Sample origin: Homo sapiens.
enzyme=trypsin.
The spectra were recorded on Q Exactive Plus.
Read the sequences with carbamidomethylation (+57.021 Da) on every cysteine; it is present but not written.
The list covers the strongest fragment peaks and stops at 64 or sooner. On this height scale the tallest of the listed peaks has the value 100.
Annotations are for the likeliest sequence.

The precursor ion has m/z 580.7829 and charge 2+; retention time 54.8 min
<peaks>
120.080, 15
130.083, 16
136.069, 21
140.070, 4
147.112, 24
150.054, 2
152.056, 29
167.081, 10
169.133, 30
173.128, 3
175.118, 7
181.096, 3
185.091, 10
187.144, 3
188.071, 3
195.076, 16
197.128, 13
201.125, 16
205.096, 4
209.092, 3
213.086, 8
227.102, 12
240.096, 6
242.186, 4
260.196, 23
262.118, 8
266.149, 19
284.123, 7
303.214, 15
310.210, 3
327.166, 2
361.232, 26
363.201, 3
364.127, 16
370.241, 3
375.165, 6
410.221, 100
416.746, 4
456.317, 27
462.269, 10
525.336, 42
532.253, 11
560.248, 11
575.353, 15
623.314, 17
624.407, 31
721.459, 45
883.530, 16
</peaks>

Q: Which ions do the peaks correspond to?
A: 147.11 (y1 +K), 260.20 (y2 +L), 456.32 (y4 +PV), 623.31 (y5 +S(ph)), 410.22 (y7++ +PV), 213.09 (b2 +(pyro)-QT), 242.19 (y2-H2O), 525.34 (y5-H3PO4), 624.41 (y6-H3PO4), 721.46 (y7-H3PO4), 361.23 (y7-H3PO4++), 195.08 (b2-H2O), 185.09 (a2), 169.13 (internal-PV-CO), 197.13 (internal-PV), 209.09 (internal-EP-H2O), 227.10 (internal-EP), 310.21 (internal-PVL), 364.13 (internal-PVS(ph)), 560.25 (internal-PVS(ph)PV)

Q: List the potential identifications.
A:
  (pyro)-QTEPVS(ph)PVLK | 99%

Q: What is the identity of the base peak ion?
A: You are looking at y7++ at m/z 410.221, which corresponds to the last 7 residues (PVSPVLK), charge 2+.